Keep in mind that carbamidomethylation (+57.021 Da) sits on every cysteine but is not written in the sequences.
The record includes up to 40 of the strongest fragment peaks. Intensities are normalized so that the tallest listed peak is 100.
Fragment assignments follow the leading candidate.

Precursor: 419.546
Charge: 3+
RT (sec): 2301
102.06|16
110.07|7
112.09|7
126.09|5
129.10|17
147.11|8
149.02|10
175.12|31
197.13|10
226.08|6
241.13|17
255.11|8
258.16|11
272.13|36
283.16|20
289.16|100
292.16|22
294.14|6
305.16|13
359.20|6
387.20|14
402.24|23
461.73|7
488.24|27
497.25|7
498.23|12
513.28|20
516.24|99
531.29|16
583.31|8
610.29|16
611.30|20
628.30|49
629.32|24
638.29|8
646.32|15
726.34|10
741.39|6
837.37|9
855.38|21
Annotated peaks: y1 +R (175.12); y2 +N (289.16); y3 +L (402.24); y4 +E (531.29); y5 +N(-nh3) (628.30); y6 +I (741.39); b2 +TR (258.16); b3 +E (387.20); b4 +E (516.24); b6 +IN(-nh3) (726.34); b7 +E (855.38); y2-NH3 (272.13); y4-H2O (513.28); y5-H2O (610.29); b2-NH3 (241.13); b4-H2O (498.23); b7-H2O (837.37); a3 (359.20); a4 (488.24); imm. E (102.06); imm. R-NH3 (112.09)
Candidate: TREEIN(-nh3)ELNR
ID confidence: 0.75
Measured neutral mass: 1255.616 Da

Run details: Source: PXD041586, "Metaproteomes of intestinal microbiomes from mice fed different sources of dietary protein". Sample details: strain: C57BL/6J; material: feces; treatment: 20% casein protein diet. Proteolysis was carried out with trypsin. Run on Q Exactive HF, fragmented with HCD.